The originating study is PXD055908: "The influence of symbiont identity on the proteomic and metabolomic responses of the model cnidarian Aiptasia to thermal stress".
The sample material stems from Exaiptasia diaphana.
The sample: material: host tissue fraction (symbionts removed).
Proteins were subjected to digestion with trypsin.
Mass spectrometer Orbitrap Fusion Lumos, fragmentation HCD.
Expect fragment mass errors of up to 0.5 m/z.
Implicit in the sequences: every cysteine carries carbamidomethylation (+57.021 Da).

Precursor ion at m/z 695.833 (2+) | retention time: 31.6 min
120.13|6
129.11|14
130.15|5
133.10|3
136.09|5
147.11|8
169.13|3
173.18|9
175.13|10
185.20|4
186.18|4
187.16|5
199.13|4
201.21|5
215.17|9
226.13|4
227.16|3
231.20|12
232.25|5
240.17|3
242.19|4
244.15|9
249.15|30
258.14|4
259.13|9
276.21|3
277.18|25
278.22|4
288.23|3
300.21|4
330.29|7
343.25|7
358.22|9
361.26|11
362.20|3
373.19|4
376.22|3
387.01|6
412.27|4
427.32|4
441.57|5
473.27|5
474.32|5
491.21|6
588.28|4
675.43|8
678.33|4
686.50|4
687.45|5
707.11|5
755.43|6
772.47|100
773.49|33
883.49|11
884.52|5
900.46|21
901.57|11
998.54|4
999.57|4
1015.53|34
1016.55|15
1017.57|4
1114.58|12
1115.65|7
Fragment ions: 175.13 [y1], 361.26 [y3], 474.32 [y4], 588.28 [y5], 675.43 [y6], 772.47 [y7], 900.46 [y8], 1015.53 [y9], 1114.58 [y10], 277.18 [b2], 376.22 [b3], 491.21 [b4], 343.25 [y3-18], 755.43 [y7-17], 883.49 [y8-17], 998.54 [y9-17], 259.13 [b2-18], 358.22 [b3-18], 473.27 [b4-18], 249.15 [a2], 120.13 [F immonium], 362.20 [y3 13C], 773.49 [y7 13C], 884.52 [y8-17 13C], 901.57 [y8 13C], 1016.55 [y9 13C], 1115.65 [y10 13C]
Possible identities:
1. EFVDQPSNIGER, confident, 98%
Elemental formula: C59H91N17O22 | Monoisotopic mass: 1389.6525 Da | Bond coverage: 9 of 11 | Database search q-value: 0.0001